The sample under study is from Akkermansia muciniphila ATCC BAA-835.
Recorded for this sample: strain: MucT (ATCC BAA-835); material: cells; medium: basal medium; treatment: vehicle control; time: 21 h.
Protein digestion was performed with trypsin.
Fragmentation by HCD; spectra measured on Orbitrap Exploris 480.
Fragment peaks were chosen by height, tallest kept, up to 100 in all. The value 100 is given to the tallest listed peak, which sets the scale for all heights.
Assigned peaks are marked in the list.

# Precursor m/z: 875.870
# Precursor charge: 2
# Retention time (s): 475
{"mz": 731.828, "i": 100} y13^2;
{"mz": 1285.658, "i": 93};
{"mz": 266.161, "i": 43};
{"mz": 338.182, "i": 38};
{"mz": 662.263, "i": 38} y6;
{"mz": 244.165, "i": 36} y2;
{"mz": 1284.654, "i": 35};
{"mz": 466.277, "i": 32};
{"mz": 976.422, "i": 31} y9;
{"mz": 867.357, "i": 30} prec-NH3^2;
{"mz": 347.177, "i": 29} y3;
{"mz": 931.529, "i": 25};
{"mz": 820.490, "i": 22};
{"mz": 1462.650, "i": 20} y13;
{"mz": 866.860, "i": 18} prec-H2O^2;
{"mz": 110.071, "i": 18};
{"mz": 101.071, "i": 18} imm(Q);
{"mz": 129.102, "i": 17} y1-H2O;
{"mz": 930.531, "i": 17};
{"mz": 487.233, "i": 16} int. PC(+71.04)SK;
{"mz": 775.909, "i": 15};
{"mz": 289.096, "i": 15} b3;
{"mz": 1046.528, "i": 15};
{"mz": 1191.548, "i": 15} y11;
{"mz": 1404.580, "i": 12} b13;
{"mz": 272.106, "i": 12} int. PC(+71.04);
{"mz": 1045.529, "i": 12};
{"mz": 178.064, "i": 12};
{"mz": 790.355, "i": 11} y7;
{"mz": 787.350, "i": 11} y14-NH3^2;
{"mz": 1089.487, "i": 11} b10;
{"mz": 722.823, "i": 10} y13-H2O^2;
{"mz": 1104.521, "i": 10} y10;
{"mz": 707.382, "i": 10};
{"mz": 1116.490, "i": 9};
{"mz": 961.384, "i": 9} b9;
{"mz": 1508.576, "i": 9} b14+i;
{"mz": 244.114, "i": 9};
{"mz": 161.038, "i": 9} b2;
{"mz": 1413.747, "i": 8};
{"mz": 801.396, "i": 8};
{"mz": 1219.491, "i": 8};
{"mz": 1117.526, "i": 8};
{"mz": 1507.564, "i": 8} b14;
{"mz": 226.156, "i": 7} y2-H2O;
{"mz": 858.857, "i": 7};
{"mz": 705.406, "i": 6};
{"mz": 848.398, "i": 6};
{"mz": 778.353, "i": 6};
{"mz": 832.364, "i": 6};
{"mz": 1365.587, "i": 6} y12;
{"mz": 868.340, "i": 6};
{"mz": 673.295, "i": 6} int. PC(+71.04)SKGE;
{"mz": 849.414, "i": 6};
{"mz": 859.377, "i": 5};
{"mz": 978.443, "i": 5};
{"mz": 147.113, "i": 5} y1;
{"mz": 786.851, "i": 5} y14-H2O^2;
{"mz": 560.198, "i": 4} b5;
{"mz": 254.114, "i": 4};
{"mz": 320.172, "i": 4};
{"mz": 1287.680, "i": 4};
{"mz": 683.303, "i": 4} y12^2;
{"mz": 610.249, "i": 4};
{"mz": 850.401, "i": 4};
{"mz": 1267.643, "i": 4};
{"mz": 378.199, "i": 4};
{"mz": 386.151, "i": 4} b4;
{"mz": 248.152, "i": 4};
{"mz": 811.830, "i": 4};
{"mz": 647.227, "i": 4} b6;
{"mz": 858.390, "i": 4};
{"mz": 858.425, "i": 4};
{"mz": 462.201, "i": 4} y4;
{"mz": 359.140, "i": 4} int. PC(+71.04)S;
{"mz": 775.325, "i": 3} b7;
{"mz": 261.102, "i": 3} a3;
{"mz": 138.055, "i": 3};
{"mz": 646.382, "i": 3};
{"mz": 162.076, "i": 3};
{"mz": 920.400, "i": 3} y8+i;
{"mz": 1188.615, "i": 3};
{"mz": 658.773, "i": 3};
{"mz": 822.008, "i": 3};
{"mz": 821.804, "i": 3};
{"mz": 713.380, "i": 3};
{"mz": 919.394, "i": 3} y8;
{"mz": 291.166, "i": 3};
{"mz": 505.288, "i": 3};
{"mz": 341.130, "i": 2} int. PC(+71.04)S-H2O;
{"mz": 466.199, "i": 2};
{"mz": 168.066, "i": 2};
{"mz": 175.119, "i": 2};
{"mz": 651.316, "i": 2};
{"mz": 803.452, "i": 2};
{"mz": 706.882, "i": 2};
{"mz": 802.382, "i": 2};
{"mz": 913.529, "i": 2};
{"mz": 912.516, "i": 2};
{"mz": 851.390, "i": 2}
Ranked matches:
- CGQPC(+71.04)SKGEKPCDCPK [fairly confident, 90%]
Calculated mass: 1749.7307 Da
Explained intensity: 49%
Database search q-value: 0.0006
Protein: Metallothionein (Amuc_1311, B2URQ0)
Position in protein: 58-73
Neutral mass: 1749.725 Da
Residues the ladder does not order: C1-G2, P11-C12